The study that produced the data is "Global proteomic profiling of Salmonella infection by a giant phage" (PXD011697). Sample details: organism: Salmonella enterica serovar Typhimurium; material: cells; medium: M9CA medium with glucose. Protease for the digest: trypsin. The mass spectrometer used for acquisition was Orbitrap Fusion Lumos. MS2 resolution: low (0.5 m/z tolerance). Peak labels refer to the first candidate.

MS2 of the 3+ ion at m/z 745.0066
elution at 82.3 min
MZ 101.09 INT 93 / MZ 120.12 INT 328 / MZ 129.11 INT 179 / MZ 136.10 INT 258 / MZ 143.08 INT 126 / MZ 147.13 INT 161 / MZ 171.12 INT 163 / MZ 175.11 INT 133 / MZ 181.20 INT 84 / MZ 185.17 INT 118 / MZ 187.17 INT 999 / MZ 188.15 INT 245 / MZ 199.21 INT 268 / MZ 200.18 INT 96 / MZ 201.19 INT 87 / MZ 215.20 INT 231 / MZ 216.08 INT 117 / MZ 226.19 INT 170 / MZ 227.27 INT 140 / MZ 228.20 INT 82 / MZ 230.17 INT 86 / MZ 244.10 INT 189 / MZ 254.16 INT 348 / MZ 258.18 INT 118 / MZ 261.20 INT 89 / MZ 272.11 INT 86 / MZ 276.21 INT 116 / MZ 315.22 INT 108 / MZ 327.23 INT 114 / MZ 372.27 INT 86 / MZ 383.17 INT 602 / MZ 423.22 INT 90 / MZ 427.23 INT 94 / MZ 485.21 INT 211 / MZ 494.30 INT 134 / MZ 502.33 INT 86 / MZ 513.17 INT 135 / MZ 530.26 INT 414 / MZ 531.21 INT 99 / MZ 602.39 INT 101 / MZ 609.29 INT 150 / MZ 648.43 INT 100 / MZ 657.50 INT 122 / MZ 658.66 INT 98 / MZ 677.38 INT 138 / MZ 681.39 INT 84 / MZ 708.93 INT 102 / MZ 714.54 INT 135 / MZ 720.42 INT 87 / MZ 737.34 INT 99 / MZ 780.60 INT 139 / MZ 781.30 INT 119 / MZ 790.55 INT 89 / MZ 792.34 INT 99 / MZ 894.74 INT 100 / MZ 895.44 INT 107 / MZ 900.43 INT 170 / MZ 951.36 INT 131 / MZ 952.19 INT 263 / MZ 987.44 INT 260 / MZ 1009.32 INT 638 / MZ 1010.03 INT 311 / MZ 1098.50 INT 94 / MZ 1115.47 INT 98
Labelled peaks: 120.12 F immonium, 129.11 y1-H2O, 136.10 Y immonium, 147.13 y1, 226.19 a2, 254.16 b2, 258.18 y2-H2O, 276.21 y2, 383.17 b3, 423.22 y3, 494.30 y4, 530.26 b4, 531.21 b4 13C, 609.29 y5, 657.50 y11++, 677.38 b5, 737.34 y6, 792.34 b6, 900.43 y7, 987.44 y8, 1098.50 y9-NH3, 1115.47 y9
Interpretation: (+26.02)-INEFFDQPTQSYQDAFEK (confidence 90%)
Modified residues: an acetaldehyde adduct on the N-terminus | Calculated mass: 2232.0011 Da | Matched intensity: 38%